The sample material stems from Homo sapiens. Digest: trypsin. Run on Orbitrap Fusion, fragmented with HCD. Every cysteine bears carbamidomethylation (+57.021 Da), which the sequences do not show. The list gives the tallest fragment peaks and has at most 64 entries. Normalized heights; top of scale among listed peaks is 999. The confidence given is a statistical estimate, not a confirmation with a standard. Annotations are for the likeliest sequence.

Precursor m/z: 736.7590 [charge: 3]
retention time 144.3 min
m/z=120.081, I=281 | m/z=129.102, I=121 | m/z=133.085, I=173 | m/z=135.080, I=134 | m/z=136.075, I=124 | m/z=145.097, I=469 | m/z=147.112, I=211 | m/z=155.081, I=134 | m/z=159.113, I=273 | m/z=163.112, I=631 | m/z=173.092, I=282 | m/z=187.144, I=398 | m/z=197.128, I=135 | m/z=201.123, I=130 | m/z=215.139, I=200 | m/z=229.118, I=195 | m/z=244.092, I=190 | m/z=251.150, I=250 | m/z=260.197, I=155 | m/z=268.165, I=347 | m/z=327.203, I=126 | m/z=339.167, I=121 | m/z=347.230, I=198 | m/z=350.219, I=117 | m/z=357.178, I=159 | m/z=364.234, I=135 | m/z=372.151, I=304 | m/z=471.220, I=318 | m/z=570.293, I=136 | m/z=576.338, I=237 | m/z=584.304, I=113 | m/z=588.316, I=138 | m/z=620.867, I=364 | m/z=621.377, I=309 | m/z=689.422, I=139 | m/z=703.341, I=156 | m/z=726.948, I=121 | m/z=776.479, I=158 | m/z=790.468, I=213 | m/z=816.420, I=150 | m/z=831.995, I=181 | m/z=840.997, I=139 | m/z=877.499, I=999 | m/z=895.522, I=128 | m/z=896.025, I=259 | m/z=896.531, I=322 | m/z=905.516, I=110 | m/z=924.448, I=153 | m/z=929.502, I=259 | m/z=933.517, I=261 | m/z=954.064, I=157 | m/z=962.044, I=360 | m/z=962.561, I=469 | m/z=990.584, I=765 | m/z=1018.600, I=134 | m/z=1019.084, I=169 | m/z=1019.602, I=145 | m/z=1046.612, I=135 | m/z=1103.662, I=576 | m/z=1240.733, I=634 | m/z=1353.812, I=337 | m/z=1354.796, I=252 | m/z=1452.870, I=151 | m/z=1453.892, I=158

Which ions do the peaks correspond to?
129.102 y1-H2O+; 145.097 a2+; 147.112 y1+; 155.081 b2-H2O+; 173.092 b2+; 187.144 internal-TL-CO; 197.128 internal-TL-H2O; 201.123 internal-IS; 215.139 internal-TL; 229.118 internal-LD; 244.092 internal-DQ; 251.150 internal-IH; 260.197 y2+; 268.165 b3-H2O+; 327.203 internal-QVV; 347.230 y3+; 350.219 internal-VIH; 357.178 internal-LDQ; 364.234 internal-IHL; 372.151 internal-DQQ; 471.220 internal-DQQV; 576.338 y5+; 620.867 y11++; 689.422 y6+; 726.948 y13++; 776.479 y14++; 790.468 y7+; 831.995 y15-NH3++; 877.499 y8+; 895.522 y16-H2O++; 896.025 y16-NH3++; 896.531 y16-NH3++ M+1; 962.044 y17++; 990.584 y9+; 1018.600 y18++; 1103.662 y10+; 1240.733 y11+; 1353.812 y12+; 1452.870 y13+

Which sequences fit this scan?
{"ATLDQQVVIHLISTLTQSLK": "99%"}